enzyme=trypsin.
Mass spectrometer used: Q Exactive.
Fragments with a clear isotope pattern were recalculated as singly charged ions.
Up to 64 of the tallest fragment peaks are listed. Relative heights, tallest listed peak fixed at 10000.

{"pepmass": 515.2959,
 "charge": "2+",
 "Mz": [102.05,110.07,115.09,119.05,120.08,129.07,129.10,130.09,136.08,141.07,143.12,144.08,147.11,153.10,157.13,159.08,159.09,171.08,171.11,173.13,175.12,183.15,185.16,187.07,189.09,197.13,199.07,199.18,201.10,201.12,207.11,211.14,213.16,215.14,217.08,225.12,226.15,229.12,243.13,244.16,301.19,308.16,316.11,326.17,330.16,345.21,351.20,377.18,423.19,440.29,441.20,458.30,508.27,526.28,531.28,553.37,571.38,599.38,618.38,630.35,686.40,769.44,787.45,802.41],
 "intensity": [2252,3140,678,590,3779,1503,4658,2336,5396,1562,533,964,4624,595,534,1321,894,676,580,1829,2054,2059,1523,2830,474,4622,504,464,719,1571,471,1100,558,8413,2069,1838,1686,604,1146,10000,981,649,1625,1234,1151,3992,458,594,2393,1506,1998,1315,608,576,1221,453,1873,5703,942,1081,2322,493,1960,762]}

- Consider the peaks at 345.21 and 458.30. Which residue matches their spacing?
  Delta = 113.09; match: leucine or isoleucine (L/I) (residue mass 113.08).

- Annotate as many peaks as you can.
  147.11 is y1; 244.16 is y2; 345.21 is y3; 458.30 is y4; 571.38 is y5; 686.40 is y6; 787.45 is y7; 243.13 is b2; 129.10 is y1-H2O; 130.09 is y1-NH3; 226.15 is y2-H2O; 440.29 is y4-H2O; 553.37 is y5-H2O; 769.44 is y7-H2O; 225.12 is b2-H2O; 326.17 is b3-H2O; 441.20 is b4-H2O; 102.05 is a1; 215.14 is a2; 189.09 is int. TD-CO; 199.07 is int. TD-H2O; 201.12 is int. DI-CO; 217.08 is int. TD; 229.12 is int. DI; 330.16 is int. LTD

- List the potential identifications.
  ELTDILTPK
Probability: 99%
Close rivals: none close

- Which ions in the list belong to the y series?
  y1, y2, y3, y4, y5, y6 and y7.

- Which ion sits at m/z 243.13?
  For m/z 243.13, the assignment is b2: the first 2 residues (EL), charge 1+.